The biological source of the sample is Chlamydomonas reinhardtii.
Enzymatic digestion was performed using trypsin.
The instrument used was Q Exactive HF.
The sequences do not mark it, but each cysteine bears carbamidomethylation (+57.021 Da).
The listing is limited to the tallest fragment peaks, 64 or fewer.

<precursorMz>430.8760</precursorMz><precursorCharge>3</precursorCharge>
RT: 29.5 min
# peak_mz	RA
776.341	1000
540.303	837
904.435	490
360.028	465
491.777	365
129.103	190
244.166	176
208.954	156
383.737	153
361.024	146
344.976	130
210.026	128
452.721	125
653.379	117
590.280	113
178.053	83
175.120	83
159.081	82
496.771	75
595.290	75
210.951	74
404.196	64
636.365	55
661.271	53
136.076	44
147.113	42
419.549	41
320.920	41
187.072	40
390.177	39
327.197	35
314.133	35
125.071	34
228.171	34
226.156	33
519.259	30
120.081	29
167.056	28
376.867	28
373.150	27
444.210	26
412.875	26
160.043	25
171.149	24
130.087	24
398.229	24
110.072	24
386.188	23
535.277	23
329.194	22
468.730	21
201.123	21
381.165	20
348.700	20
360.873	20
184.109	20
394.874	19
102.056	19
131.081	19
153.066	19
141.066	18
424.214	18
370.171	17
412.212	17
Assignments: 102.056 imm E | 129.103 y1-H2O | 130.087 y1-NH3 | 131.081 a2 | 141.066 b2-H2O | 147.113 y1 | 226.156 y2-H2O | 244.166 y2 | 373.150 int(GEW) | 386.188 y3-H2O | 404.196 y3 | 452.721 y7^2+ | 590.280 y4 | 595.290 y10^2+ | 776.341 y6 | 904.435 y7
What it could be: {"TGEVKGEWCPK": "near certain"}
Modified residues: only the fixed ones; Molecular formula: C56H87N15O18S; Error: -1.0 ppm; Bonds covered: 7 of 10; Taxon: Chlamydomonas reinhardtii; Stretches of unproven order: G2-V4, G6-E7